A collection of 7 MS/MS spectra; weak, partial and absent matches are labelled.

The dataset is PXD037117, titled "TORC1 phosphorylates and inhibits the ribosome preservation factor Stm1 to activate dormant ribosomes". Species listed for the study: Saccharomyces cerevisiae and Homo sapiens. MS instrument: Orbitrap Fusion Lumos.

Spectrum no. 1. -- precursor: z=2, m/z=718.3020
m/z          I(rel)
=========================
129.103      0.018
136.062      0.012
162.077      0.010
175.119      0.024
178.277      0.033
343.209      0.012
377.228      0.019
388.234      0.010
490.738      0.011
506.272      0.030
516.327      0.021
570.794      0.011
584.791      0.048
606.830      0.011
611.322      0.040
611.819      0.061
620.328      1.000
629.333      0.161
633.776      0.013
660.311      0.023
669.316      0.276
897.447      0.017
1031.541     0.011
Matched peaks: no ion series assigned
Possible identities: unknown

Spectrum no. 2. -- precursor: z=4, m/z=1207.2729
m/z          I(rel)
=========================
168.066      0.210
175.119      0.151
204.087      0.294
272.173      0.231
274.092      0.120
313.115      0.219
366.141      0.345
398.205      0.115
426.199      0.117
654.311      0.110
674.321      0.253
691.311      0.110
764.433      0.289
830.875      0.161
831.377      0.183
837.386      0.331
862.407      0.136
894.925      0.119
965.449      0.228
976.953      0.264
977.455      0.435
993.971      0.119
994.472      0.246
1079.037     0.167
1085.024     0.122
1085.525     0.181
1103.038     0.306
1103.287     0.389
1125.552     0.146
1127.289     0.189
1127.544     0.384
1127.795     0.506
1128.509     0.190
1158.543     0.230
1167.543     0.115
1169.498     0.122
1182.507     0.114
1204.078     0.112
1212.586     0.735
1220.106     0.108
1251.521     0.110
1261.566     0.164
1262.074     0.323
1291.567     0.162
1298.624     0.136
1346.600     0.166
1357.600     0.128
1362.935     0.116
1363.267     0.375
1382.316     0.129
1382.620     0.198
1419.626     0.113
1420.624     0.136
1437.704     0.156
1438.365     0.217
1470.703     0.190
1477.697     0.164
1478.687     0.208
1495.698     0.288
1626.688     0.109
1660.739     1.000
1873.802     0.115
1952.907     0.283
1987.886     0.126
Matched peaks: no ion series assigned
Possible identities: unidentified

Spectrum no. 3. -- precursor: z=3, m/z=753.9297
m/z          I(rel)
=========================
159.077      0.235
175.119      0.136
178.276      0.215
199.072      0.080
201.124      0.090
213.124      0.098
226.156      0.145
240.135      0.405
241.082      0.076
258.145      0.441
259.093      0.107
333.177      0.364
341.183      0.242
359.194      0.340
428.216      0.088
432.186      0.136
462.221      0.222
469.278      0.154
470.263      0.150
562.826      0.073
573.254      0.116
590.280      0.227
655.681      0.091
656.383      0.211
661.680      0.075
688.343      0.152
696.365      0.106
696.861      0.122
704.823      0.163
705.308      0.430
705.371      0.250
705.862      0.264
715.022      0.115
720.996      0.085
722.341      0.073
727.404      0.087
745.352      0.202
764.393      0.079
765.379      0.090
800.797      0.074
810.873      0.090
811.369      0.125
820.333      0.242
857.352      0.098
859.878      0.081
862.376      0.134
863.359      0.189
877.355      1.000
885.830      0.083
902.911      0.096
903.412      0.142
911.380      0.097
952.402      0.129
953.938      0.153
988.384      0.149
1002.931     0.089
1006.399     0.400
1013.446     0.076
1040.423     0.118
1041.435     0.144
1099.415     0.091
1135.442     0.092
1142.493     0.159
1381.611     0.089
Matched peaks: y3 +GEK at 333.177; y4 +E at 462.221; y5 +Q at 590.280; y6 +D at 705.308; y7 +D at 820.333; y8 +G at 877.355; y9 +E at 1006.399; y10 +E at 1135.442; b2 +TG at 159.077; b3 +V at 258.145; b4 +T at 359.194; y5-NH3 at 573.254; y9-H2O at 988.384; b3-H2O at 240.135; b4-H2O at 341.183; b5-H2O at 428.216; int VT at 201.124; int EE-H2O at 241.082; int EE at 259.093
Possible identities: {"TGVTSTS(ph)DS(ph)EEEGDDQEGEK": "uncertain", "TGVTST(ph)SDS(ph)EEEGDDQEGEK": "outside chance", "TGVTS(ph)TSDS(ph)EEEGDDQEGEK": "outside chance", "TGVTS(ph)TS(ph)DSEEEGDDQEGEK": "outside chance"}
Too few site-determining ions to place the modification firmly.

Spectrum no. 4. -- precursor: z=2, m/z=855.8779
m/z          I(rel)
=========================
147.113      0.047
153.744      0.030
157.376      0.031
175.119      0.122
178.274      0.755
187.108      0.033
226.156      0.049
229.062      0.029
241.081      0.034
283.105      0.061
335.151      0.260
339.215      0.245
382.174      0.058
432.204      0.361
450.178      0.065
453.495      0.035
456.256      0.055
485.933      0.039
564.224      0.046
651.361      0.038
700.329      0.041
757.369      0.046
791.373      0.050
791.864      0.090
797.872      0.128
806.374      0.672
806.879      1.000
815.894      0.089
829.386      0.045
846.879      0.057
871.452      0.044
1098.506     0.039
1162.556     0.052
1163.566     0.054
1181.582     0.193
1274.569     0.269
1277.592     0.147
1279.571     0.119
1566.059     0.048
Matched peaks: no ion series assigned
Possible identities: none found

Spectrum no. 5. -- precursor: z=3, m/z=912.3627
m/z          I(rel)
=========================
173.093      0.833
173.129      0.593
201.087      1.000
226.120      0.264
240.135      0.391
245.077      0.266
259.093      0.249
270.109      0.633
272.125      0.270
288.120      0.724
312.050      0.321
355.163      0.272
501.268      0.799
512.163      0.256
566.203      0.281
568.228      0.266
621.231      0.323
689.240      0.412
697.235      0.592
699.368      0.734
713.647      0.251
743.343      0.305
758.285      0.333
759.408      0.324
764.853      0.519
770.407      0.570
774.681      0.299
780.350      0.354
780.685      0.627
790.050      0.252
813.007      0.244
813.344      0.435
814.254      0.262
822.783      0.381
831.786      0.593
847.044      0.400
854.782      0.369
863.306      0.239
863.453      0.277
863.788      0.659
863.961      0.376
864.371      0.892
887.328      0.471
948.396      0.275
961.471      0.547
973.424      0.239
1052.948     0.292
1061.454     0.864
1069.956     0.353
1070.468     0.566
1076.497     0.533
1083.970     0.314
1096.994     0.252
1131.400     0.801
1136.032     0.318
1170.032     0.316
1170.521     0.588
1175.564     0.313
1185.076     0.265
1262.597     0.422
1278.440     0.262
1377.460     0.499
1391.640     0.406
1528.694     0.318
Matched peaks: no ion series assigned
Possible identities: unidentified

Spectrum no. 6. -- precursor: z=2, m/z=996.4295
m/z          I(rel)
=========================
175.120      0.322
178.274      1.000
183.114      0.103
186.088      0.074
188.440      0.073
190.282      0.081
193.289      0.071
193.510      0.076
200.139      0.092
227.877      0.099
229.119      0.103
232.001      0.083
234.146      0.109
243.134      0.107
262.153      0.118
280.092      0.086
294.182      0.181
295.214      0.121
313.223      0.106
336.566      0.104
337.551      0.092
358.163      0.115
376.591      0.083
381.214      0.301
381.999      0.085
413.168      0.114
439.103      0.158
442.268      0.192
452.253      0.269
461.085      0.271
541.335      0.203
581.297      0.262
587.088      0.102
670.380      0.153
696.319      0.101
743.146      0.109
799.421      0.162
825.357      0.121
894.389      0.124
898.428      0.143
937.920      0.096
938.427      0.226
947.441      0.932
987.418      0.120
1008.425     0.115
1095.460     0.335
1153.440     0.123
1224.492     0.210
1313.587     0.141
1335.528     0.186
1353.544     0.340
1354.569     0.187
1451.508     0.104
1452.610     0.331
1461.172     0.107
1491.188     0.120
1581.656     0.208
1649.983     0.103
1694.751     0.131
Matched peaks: y2 +FK at 294.182; y3 +S at 381.214; y4 +A at 452.253; y5 +E at 581.297; y6 +D at 696.319; y7 +E at 825.357; y12 at 1451.508; b2 +KA at 200.139; b3 +L at 313.223; b4 +E at 442.268; b5 +V at 541.335; b6 +E at 670.380; b7 +E at 799.421; y8-H3PO4 at 894.389; y9-H3PO4 at 1008.425; y10-H3PO4 at 1095.460; y11-H3PO4 at 1224.492; y12-H3PO4 at 1353.544; y13-H3PO4 at 1452.610; y14-H3PO4 at 1581.656; y15-H3PO4 at 1694.751; b2-NH3 at 183.114; b3-H2O at 295.214; b12-H3PO4 at 1313.587; p-H3PO4 2+ at 947.441; p-H2O 2+ at 987.418; int EV at 229.119; int LE at 243.134; int EVE at 358.163; y12-H3PO4 13C at 1354.569
Possible identities: {"KALEVEESNS(ph)EDEASFK": "probable"}
Monoisotopic mass: 1990.8409 Da
Residues the ladder does not order: K1-A2, S8-S10, F16-K17

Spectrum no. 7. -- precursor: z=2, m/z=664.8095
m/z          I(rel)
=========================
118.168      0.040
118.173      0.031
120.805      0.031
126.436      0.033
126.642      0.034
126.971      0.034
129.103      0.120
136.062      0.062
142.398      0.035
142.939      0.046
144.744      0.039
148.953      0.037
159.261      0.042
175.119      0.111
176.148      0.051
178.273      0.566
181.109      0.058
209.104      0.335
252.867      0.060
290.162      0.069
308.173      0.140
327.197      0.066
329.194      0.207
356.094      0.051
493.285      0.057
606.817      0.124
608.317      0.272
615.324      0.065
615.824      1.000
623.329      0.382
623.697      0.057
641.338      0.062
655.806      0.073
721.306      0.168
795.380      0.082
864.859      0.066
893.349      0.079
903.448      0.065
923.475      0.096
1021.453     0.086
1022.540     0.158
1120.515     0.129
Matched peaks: y1 +R at 175.119; y3 +PG at 329.194; y6 +PQS(ph) at 721.306; y8 +GD at 893.349; y9 +K at 1021.453; y10 +V at 1120.515; b2 +HA at 209.104; b3 +V at 308.173; b5 +KG at 493.285; b6 +D at 608.317; y6-H3PO4 at 623.329; y8-H3PO4 at 795.380; y9-H3PO4 at 923.475; y10-H3PO4 at 1022.540; b3-H2O at 290.162; a2 at 181.109; p-H3PO4 2+ at 615.824; p-H2O 2+ at 655.806
Possible identities: {"HAVKGDPQS(ph)PGR": "secure"}
Monoisotopic mass: 1327.6034 Da
Residues the ladder does not order: H1-A2, P7-S9, P10-G11